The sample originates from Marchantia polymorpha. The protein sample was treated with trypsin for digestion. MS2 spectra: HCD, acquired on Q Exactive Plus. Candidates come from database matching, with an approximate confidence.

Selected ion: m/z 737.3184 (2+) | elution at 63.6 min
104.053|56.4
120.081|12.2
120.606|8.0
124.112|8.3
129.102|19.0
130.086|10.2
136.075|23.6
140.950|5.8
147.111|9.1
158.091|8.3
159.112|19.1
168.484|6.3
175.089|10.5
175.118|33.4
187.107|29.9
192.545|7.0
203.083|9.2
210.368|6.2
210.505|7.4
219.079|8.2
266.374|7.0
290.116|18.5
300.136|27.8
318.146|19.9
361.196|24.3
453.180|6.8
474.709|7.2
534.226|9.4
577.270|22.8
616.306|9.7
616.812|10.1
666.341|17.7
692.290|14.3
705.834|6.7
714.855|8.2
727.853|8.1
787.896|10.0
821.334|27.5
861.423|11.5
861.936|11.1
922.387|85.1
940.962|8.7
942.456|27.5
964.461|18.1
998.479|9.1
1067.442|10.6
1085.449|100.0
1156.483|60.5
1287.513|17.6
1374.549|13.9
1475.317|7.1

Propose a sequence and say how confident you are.
VSMAYTEDSEWR (99%)

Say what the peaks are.
immonium M (104.053), immonium Y (136.075), y1-NH3 (158.091), a2 (159.112), MA-CO internal (175.089), y1 (175.118), b2 (187.107), MA internal (203.083), SM internal (219.079), SMA internal (290.116), b3-H2O (300.136), b3 (318.146), y2 (361.196), y7-NH3++ (453.180), y8-H2O++ (534.226), y4 (577.270), y5 (692.290), y6 (821.334), y7 (922.387), y8-H2O (1067.442), y8 (1085.449), y9 (1156.483), y10 (1287.513), y11 (1374.549)